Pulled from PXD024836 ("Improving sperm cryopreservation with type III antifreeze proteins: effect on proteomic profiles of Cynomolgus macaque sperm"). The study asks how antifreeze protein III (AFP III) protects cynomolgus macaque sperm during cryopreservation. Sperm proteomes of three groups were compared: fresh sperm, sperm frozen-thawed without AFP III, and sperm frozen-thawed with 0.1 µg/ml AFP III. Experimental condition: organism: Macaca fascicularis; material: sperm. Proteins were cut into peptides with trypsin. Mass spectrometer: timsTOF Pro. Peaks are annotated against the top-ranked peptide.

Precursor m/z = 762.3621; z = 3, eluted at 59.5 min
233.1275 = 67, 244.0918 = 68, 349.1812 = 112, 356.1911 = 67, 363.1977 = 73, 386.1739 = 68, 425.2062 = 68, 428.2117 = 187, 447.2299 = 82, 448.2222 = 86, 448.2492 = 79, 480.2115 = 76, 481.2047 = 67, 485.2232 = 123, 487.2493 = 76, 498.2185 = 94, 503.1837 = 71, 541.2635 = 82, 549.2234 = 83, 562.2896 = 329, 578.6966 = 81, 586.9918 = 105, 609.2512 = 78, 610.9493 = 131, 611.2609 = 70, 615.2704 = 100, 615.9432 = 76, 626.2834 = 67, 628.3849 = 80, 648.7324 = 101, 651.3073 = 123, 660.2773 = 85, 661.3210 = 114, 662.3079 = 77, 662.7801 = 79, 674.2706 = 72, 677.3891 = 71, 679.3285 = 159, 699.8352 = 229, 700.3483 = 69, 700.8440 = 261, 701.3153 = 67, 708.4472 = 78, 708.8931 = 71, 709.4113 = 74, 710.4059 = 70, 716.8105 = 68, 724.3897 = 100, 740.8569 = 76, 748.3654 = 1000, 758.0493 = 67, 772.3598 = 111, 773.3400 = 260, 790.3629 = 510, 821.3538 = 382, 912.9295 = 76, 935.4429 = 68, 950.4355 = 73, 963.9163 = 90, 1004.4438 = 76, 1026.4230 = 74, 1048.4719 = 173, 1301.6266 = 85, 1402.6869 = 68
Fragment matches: 447.23 is y3, 661.32 is y5, 821.35 is y6, 1048.47 is y8, 1301.63 is y11, 651.31 is y11^2+, 699.84 is y12^2+, 748.37 is y13^2+, 428.21 is b4, 662.31 is b6, 790.36 is b7, 498.22 is b5-NH3, 772.36 is b7-H2O, 773.34 is b7-NH3, 244.09 is int. NE, 349.18 is int. PPPG, 448.25 is int. PPPGV, 503.18 is int. NIC[Carbamidomethyl]D, 562.29 is int. PPPGVN
Top hit: LNEASFQPPPGVNIC[Carbamidomethyl]DVNWK, fairly high, 90%
PTMs: carbamidomethylation on C15
Calculated mass: 2284.0947 Da
Precursor error: -13.2 ppm
Intensity explained: 52%
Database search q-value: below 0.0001
Neutral mass: 2284.064 Da